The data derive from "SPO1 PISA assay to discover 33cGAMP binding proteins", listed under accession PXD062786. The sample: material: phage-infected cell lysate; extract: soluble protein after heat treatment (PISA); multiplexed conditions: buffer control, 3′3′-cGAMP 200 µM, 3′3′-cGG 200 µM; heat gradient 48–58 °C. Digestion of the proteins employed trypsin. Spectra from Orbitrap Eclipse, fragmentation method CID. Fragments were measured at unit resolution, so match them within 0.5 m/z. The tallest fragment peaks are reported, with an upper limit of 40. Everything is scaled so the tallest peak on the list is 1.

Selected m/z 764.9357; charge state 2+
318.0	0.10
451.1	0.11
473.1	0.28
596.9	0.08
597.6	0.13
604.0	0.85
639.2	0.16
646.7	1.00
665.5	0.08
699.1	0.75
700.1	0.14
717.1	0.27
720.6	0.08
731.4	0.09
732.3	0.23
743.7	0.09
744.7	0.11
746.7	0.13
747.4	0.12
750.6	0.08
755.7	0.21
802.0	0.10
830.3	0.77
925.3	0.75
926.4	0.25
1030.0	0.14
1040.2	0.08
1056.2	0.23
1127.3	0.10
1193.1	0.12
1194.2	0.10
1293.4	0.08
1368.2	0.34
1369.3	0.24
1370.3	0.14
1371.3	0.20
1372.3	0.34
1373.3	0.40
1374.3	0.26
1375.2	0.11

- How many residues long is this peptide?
  Peptide length = 11 residues.

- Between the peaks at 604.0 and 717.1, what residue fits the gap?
  Measured gap 113.1 versus residue mass 113.1: a match to leucine or isoleucine (L/I).

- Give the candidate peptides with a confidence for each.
  (tmtpro)-PSDLIPELQGR
Probability: 0.99

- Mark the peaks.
  y4 473.1, y6 699.1, y8 925.3, y10 1127.3, b3 604.0, b4 717.1, b5 830.3, prec-H2O++ 755.7, y6 M+1 700.1, y8 M+1 926.4

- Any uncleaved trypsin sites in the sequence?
  Zero.